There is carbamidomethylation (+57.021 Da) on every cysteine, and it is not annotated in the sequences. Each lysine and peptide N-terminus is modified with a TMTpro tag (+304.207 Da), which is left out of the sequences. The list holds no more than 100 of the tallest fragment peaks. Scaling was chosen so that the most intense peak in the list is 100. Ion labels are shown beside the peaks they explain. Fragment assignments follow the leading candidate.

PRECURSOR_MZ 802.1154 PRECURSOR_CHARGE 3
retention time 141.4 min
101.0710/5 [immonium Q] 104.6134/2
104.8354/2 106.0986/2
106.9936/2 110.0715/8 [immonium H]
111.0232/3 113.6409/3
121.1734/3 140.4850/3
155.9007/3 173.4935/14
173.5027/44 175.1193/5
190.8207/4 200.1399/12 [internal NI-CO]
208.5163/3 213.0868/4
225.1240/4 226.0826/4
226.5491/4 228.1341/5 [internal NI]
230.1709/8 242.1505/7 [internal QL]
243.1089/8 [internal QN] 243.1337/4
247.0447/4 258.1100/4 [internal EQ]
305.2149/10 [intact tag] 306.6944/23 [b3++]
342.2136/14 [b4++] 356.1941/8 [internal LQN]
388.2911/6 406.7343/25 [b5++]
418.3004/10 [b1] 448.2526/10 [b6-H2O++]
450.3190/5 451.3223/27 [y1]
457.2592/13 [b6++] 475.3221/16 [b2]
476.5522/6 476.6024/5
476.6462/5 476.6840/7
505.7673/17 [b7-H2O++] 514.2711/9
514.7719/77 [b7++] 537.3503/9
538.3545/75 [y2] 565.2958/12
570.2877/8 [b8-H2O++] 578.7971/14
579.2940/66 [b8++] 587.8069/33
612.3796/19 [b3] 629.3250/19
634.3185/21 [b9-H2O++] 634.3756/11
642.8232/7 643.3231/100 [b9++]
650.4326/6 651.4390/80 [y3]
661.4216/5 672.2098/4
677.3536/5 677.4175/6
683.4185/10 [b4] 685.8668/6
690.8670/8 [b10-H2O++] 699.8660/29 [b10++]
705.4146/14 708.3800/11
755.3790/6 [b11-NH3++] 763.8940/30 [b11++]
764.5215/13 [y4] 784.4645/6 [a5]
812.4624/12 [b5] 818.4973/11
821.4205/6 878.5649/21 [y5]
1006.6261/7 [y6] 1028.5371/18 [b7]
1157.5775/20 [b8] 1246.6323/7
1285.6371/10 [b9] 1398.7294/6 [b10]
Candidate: LGHAETDEQLQNIISK, 0.99
Calculated monoisotopic mass: 2403.3255 Da | Precursor mass error: -0.5 ppm | Explained intensity: 71% | Bond coverage: 15 of 15 | Precursor neutral mass: 2403.324 Da | Stretches of unproven order: none

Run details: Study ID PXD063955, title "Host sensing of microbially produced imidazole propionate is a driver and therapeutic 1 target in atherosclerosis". The sample comes from Mus musculus. Protease for the digest: trypsin. The mass spectrometer used was Orbitrap Fusion, with HCD as the fragmentation method.